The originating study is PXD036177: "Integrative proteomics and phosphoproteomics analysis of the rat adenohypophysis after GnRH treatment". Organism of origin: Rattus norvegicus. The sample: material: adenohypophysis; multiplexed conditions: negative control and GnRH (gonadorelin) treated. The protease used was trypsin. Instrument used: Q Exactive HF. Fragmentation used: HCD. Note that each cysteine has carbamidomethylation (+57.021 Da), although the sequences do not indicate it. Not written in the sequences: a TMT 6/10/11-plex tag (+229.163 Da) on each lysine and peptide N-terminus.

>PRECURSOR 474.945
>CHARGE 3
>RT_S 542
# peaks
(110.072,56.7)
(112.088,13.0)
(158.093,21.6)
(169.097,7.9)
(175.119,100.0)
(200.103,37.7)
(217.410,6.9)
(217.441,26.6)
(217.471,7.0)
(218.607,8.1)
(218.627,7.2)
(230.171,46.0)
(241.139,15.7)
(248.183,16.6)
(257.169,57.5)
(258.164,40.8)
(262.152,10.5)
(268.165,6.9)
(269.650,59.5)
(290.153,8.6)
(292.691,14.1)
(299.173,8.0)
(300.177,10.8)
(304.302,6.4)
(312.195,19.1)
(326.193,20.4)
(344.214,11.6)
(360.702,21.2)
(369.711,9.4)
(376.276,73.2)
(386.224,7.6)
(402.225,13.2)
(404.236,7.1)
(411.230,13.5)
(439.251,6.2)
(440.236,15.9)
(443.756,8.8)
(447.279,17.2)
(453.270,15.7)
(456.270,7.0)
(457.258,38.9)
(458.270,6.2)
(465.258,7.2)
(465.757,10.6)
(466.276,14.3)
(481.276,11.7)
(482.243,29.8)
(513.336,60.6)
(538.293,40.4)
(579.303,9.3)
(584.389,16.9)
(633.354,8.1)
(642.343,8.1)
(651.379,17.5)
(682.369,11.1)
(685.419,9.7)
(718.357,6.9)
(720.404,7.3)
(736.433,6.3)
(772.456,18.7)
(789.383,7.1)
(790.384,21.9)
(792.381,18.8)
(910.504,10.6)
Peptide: NHGISTAHK
Est. probability: 99%
Competing matches: none found
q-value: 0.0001; Order not shown by the fragments: none
Assignments:
376.28	y1
513.34	y2
269.65	b3^2
257.17	y2^2
110.07	Imm-H
230.17	intact tag
538.29	b3
360.70	b5-18^2
326.19	b4^2
772.46	y5
651.38	b4
241.14	b2^2
292.69	y3^2
411.23	b6-18^2
481.28	b2
344.21	b1
910.50	b7
685.42	y4
369.71	b5^2
720.40	b5-18